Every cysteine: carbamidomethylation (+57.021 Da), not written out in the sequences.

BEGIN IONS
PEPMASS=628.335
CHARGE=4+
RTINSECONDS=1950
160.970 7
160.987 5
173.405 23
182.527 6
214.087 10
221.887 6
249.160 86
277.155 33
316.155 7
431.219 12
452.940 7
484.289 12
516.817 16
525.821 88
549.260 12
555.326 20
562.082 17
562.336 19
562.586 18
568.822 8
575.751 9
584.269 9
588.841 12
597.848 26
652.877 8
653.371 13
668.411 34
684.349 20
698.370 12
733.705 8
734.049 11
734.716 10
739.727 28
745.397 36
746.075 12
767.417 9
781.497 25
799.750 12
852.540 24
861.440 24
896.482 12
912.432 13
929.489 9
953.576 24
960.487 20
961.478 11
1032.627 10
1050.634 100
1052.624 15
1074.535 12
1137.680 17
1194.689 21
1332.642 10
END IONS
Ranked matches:
#1 LYAAYHAAVNNQGSPTAILAHTVK | 0.99
PTMs: none; Molecular formula: C113H176N32O33; Calculated monoisotopic mass: 2509.3078 Da; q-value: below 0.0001; Taxon: Ferrimicrobium acidiphilum; Measured neutral mass: 2509.311 Da; Order not shown by the fragments: A3-A8, N11-Q12, G13-S14, H21-K24
Ion assignments:
- 484.289: y4+
- 555.326: y5+
- 668.411: y6+
- 781.497: y7+
- 852.540: y8+
- 953.576: y9+
- 1050.634: y10+
- 525.821: y10++
- 1194.689: y12+
- 597.848: y12++
- 745.397: y22+++
- 799.750: y23+++
- 277.155: b2+
- 431.219: b8++
- 960.487: b9+
- 1074.535: b10+
- 1032.627: y10-H2O+
- 516.817: y10-H2O++
- 588.841: y12-H2O++
- 652.877: y13-H2O++
- 653.371: y13-NH3++
- 249.160: a2+

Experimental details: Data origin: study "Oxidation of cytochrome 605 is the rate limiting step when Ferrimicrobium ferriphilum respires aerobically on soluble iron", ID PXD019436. The sample under study is from Ferrimicrobium acidiphilum DSM 19497. The sample: strain: DSM 19497; material: cells. Digestion enzyme: trypsin. Data were collected with HCD fragmentation on Orbitrap Fusion.